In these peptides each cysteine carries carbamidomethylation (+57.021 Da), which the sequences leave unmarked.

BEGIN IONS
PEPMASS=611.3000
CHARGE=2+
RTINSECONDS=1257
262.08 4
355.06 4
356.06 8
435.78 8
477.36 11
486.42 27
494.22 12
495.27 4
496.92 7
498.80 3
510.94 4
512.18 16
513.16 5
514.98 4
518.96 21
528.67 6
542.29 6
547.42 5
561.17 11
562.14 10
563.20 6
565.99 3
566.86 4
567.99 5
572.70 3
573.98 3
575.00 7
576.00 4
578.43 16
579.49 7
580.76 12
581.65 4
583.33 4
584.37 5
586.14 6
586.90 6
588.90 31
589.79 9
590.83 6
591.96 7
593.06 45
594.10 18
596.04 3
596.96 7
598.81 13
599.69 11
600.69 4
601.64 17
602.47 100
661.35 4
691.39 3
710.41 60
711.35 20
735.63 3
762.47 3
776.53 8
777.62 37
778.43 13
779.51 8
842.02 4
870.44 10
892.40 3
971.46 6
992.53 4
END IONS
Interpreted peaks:
710.41,y8
870.44,y9 +C
971.46,y10 +T
486.42,y10^2
512.18,b4
477.36,y10-H2O^2
494.22,b4-H2O
602.47,precursor-H2O^2
495.27,b4-H2O isotope
513.16,b4 isotope
711.35,y8 isotope
Peptide call: SYTCPPGAAVAK
How sure: highly likely
Other possibilities: none close
Explained intensity: 37% | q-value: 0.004 | Protein's organism: Chlamydomonas reinhardtii | Precursor neutral mass: 1220.585 Da

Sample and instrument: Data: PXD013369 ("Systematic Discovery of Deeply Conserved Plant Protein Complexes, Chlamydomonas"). Source organism: Chlamydomonas reinhardtii. Cleavage enzyme: trypsin. Acquired with CID fragmentation. The fragment scans are low resolution (about ±0.5 m/z).